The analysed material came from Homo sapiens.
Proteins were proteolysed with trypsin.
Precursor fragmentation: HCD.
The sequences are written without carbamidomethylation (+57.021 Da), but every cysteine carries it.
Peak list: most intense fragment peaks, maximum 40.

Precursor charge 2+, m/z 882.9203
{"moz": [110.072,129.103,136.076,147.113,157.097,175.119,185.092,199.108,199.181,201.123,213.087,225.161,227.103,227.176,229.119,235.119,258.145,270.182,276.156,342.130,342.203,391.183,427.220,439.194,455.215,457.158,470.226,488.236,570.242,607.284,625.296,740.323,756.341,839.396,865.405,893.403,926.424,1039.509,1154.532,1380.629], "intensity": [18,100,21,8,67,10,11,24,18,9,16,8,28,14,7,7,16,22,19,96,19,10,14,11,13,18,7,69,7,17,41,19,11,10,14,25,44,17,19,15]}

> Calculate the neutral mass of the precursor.
1763.826 Da, calculated as (m/z − 1.00728) × 2.

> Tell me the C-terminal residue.
Lysine, K.

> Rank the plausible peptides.
[Carbamyl]-LLDPEDISVDHPDEK (prob. 99%)

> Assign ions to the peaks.
129.103 (a1), 342.130 (int(DPE)), 488.236 (y4), 157.097 (b1), 926.424 (y8), 625.296 (y5), 227.103 (int(PE)), 199.108 (int(PE-CO)), 270.182 (b2), 1154.532 (y10), 740.323 (y6), 276.156 (y2), 457.158 (int(DPED)), 110.072 (imm(H)), 1039.509 (y9), 607.284 (y5-H2O), 213.087 (int(DP)), 258.145 (y2-H2O), 1380.629 (y12), 455.215 (int(LDPE)), 185.092 (int(DP-CO)), 439.194 (int(SVDH)), 391.183 (y3), 839.396 (y7), 201.123 (int(IS)), 147.113 (y1), 235.119 (int(HP)), 470.226 (y4-H2O), 229.119 (int(LD))

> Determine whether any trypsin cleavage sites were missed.
No.

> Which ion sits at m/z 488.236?
The ion y4 gives the peak at m/z 488.236; it corresponds to the last 4 residues (PDEK), charge 1+.